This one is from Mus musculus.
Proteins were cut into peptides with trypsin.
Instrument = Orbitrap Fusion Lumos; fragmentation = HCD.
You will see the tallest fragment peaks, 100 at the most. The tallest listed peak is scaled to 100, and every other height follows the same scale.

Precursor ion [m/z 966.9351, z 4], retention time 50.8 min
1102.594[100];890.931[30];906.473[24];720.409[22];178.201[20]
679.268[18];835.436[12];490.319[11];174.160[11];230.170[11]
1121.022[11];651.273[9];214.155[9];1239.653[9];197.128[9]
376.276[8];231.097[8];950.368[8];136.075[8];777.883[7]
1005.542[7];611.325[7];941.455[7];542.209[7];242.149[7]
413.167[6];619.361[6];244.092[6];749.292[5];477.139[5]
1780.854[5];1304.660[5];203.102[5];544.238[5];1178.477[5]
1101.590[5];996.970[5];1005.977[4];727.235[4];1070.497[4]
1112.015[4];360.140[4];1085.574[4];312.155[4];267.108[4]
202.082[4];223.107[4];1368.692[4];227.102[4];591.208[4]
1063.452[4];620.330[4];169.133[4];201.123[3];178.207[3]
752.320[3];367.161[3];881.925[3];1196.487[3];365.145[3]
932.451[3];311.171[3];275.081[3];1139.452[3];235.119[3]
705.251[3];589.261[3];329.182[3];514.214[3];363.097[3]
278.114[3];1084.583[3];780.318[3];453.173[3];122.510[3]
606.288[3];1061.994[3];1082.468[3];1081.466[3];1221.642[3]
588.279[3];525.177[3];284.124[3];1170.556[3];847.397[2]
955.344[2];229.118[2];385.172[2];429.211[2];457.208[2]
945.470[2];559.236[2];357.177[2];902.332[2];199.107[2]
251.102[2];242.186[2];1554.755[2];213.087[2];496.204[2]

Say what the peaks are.
136.075 immonium Y | 169.133 int(PV-CO) | 197.128 int(PV) | 199.107 int(TP) | 201.123 int(IS) | 202.082 int(SN) | 203.102 int(TE-CO) | 213.087 int(TE-H2O) | 214.155 a2 | 223.107 int(SY-CO) | 227.102 int(PE) | 229.118 int(DL) | 230.170 cleaved tag | 231.097 int(TE) | 235.119 int(HP) | 242.149 b2 | 244.092 int(DQ) | 251.102 int(SY) | 267.108 int(EH) | 275.081 int(NC[+57.0215]) | 278.114 int(YN) | 284.124 int(PEG) | 311.171 b3-H2O | 312.155 b3-NH3 | 329.182 b3 | 357.177 int(LDQ) | 360.140 int(TEE) | 363.097 int(C[+57.0215]SD) | 365.145 int(SYN) | 376.276 y1 | 385.172 int(TPEG) | 413.167 int(PEGE) | 429.211 int(QSNV) | 453.173 int(GEEH) | 477.139 int(NC[+57.0215]SD) | 490.319 y2 | 525.177 int(SYNC[+57.0215]) | 542.209 int(PEGEE) | 588.279 b5-H2O | 589.261 b5-NH3 | 606.288 b5 | 611.325 y9-H2O++ | 619.361 y3 | 620.330 y9++ | 679.268 int(PEGEEH) | 720.409 y4 | 749.292 b6-NH3 | 777.883 y12++ | 835.436 y5 | 881.925 y14-H2O++ | 890.931 y14++ | 906.473 y6 | 932.451 y15-H2O++ | 941.455 y15++ | 950.368 b8-H2O | 996.970 y16-H2O++ | 1005.542 y7 | 1005.977 y16++ | 1061.994 y17-NH3++ | 1063.452 b9-H2O | 1070.497 y17++ | 1081.466 b9 | 1082.468 b9 iso1 | 1084.583 y8-H2O | 1085.574 y8-NH3 | 1102.594 y8 | 1112.015 y18-H2O++ | 1121.022 y18++ | 1170.556 y19++ | 1178.477 b10-H2O | 1196.487 b10 | 1221.642 y9-H2O | 1239.653 y9 | 1368.692 y10 | 1554.755 y12 | 1780.854 y14

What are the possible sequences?
  QISYNC[+57.0215]SDLDQSNVTEETPEGEEHPVADTENK[+229.1629] (very high, 99%)

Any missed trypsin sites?
No, none.

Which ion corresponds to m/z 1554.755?
The ion at m/z 1554.755 is y12, corresponding to the last 12 residues (GEEHPVADTENK), charge 1+.